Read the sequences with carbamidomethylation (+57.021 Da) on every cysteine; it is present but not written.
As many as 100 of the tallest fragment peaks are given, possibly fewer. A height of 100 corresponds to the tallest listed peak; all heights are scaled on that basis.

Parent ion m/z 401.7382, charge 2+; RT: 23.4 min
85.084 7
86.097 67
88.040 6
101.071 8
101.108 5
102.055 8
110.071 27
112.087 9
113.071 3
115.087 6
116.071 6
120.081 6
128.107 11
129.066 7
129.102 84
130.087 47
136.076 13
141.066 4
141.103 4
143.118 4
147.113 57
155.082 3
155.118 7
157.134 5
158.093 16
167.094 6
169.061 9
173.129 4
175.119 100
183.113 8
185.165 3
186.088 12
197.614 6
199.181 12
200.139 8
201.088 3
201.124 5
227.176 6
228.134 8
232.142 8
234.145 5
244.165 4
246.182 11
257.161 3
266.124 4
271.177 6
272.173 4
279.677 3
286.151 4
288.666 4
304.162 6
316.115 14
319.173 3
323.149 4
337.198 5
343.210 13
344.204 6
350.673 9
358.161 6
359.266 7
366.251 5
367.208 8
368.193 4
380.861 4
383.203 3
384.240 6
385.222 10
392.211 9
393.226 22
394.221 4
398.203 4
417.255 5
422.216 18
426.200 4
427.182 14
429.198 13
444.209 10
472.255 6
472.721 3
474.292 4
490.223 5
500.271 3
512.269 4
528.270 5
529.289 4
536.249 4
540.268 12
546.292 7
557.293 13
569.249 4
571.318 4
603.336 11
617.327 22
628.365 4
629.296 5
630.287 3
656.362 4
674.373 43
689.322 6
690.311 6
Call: KAEDLVK - very strong, 99%
PTMs: none; Chemical formula: C35H63N9O12; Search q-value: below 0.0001
Fragment annotation: y1-H2O at 129.102, imm. L/I at 86.097, y1 at 147.113, y1-NH3 at 130.087, y6 at 674.373, parent-NH3^2+ at 393.226, internal-AED at 316.115, b4-NH3 at 427.182, internal-AEDL at 429.198, b5 at 557.293, b5-NH3 at 540.268, y5 at 603.336, y2 at 246.182, b4 at 444.209, b2-NH3 at 183.113, imm. E at 102.055, b2 at 200.139, y3 at 359.266, imm. D at 88.040, internal-EDL at 358.161, a1 at 101.108, b6 at 656.362, a6 at 628.365, b4-H2O at 426.200, y4 at 474.292

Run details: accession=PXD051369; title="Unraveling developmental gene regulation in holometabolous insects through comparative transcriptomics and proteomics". Sample organism: Bombyx mori. Sample conditions: material: whole animal; time: pupa, day 3 post-pupation; stage: pupa. The digest was prepared with trypsin. Acquisition details: instrument Orbitrap Exploris 480, fragmentation HCD.